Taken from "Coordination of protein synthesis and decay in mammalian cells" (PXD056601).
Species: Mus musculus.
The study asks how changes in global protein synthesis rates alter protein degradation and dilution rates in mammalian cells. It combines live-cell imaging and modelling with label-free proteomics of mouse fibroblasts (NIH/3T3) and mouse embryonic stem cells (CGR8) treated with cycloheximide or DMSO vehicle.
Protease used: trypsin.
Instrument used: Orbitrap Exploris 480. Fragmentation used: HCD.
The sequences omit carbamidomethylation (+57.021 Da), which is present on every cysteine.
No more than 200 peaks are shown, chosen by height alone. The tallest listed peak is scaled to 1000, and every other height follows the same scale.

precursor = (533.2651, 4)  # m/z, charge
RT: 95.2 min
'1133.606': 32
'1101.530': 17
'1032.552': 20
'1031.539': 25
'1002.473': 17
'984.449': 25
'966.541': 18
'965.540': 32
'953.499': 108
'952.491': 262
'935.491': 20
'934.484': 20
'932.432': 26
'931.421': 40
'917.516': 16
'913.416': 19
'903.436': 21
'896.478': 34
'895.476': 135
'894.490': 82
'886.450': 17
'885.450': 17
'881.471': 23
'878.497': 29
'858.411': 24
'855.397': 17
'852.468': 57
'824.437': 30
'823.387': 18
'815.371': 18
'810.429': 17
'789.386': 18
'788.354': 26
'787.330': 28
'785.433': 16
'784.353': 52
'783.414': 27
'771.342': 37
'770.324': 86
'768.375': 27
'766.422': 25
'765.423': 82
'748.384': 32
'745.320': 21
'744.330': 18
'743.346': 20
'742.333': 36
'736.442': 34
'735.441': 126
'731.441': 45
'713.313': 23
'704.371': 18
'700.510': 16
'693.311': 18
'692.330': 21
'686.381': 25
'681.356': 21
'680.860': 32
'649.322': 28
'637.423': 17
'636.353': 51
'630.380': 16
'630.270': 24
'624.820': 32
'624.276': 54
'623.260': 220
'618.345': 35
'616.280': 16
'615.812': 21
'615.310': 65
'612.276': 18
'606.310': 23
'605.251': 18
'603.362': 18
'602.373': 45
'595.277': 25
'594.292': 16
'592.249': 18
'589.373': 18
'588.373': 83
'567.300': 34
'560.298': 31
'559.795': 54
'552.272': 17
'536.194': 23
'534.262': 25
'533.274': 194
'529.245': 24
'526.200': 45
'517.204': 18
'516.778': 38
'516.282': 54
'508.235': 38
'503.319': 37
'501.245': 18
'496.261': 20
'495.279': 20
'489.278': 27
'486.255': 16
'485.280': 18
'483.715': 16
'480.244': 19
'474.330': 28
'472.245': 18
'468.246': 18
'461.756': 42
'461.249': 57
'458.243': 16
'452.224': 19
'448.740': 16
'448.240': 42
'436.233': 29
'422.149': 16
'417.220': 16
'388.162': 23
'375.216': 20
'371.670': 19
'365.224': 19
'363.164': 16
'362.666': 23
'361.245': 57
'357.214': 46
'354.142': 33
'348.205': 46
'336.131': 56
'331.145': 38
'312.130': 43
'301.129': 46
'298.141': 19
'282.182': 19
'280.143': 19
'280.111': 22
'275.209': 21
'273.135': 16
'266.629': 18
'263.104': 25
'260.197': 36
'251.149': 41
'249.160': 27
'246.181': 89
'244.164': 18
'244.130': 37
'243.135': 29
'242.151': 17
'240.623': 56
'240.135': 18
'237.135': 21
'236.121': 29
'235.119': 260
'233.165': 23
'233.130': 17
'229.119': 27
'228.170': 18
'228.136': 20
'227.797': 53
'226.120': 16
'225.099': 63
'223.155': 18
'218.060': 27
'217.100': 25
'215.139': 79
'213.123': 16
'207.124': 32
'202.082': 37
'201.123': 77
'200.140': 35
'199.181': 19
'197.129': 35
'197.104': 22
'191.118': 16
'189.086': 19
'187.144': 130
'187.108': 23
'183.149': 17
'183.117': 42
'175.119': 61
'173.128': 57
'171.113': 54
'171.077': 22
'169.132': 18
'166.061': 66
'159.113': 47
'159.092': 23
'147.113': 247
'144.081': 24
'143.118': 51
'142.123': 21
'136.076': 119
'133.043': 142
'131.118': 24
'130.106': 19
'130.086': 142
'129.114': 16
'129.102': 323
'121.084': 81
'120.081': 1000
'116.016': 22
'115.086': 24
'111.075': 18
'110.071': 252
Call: PHLCDFLESHYLDKEVK (99%)
PTMs: only the fixed ones
Elemental formula: C96H144N24O29S
Monoisotopic mass: 2129.0252 Da
Matched intensity: 48%
Bonds covered: 12 of 16
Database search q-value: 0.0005
Precursor neutral mass: 2129.031 Da
Cleavage: one end was not made by the enzyme
Order not fixed by the main ion series: P1-H2, L7-E8, Y11-L12, K14-E15
Labelled peaks:
110.071,imm. H
111.075,imm. H M+1
120.081,imm. F
121.084,imm. F M+1
129.102,y1-H2O
130.086,y1-NH3
130.106,y1-H2O M+1
133.043,imm. C(cam)
136.076,imm. Y
147.113,y1
197.104,int(SH-CO)
201.123,int(LD-CO)
207.124,a2
215.139,int(LE-CO)
223.155,int(HL-CO)
225.099,int(SH)
228.170,y2-H2O
229.119,int(LD)
235.119,b2
236.121,b2 M+1
243.135,int(LE)
244.130,int(DK)
246.181,y2
251.149,int(HL)
263.104,int(DF)
273.135,int(HY-CO)
301.129,int(HY)
312.130,b5++
336.131,int(ESH-H2O)
348.205,b3
354.142,int(ESH)
357.214,y3-H2O
388.162,int(SHY)
486.255,int(LDKE)
501.245,int(SHYL)
503.319,y4
508.235,b4
516.282,y8++
517.204,int(ESHY)
559.795,y9++
560.298,y9++ M+1
605.251,b5-H2O
615.310,y10-H2O++
615.812,y10-H2O++ M+1
618.345,y5
623.260,b5
680.860,y11++
681.356,y11++ M+1
742.333,a6
770.324,b6
894.490,y7
1031.539,y8